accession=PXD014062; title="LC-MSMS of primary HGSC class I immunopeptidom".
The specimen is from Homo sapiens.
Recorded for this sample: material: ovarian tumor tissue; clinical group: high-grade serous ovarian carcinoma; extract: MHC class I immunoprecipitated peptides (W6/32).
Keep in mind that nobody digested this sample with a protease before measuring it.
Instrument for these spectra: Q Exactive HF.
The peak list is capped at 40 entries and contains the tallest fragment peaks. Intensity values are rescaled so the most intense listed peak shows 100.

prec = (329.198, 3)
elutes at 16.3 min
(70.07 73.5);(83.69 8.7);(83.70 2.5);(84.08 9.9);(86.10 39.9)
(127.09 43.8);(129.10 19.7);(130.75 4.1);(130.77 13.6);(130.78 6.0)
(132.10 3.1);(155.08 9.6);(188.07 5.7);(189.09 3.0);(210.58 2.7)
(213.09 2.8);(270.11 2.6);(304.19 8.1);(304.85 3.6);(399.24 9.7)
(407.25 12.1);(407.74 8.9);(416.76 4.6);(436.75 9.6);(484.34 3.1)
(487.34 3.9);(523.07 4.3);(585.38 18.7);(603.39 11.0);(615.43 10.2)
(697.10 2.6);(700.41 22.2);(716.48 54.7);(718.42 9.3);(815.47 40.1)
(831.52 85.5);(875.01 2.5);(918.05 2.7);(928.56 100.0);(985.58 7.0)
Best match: GPDTKRAKL (99%)
Modified residues: none
Molecular formula: C42H76N14O13
Calculated mass: 984.5716 Da
Matched intensity: 56%
Backbone bonds with an ion: 6 of 8
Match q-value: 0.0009
From protein: SUMO-activating enzyme subunit 1 (SAE1, Q9UBE0)
Residues: 191-199
Taxon: Homo sapiens
Peaks accounted for: 132.10 = y1, 487.34 = y4, 615.43 = y5, 716.48 = y6, 928.56 = y8, 155.08 = b2, 270.11 = b3, 407.25 = y7-H2O^2, 407.74 = y7-NH3^2, 127.09 = a2, 985.58 = prec, 213.09 = int(PD), 484.34 = int(KRAK), 70.07 = imm P, 84.08 = imm K-NH3, 86.10 = imm L/I